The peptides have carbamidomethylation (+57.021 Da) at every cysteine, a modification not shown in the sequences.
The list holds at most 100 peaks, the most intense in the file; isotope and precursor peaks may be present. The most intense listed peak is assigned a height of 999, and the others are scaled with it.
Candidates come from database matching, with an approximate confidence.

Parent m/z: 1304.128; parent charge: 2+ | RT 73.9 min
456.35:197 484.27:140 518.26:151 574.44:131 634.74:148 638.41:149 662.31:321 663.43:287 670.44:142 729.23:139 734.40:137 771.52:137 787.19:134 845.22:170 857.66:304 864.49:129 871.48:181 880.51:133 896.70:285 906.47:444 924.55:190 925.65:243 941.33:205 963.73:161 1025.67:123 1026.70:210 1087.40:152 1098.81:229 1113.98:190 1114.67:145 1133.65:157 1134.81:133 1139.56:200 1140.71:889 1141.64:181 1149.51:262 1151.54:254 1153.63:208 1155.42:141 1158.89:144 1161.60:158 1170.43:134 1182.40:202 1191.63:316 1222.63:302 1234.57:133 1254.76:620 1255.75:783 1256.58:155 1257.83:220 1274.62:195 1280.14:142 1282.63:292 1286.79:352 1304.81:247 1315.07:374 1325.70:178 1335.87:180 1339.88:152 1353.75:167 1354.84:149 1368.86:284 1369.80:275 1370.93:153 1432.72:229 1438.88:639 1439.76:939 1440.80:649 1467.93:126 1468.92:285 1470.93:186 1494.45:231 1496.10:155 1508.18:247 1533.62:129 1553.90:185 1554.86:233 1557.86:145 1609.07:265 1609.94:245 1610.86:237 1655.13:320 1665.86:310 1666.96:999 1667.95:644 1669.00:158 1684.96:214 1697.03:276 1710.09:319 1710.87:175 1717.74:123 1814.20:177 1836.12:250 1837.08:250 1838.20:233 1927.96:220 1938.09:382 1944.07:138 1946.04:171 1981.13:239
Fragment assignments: y(5) = 662.31; y(8) = 1025.67; y(10) = 1139.56; y(11) = 1254.76; y(13) = 1438.88; y(15) = 1609.07; y(16) = 1665.86; y(18) = 1836.12; y(22)²⁺ = 1098.81; b(14) = 1353.75; b(15) = 1468.92; b(20) = 1946.04; b(9)-NH3 = 925.65; b(13)-H2O = 1222.63; b(14)-H2O = 1335.87; b(20)-H2O = 1927.96; y(7) or b(9)-H2O = 924.55; b(14) 13C = 1354.84; y(15) 13C = 1609.94; y(18) 13C = 1837.08
Top candidate: FYTGN(deam)STGIGGIAIDGGTFDWTVTR 35%

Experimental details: The sample comes from Cutibacterium granulosum DSM 20700. Peptides were produced with trypsin as the protease. The measurements used Orbitrap Fusion Lumos as the mass spectrometer and CID for fragmentation. MS2 resolution: low (0.5 m/z tolerance).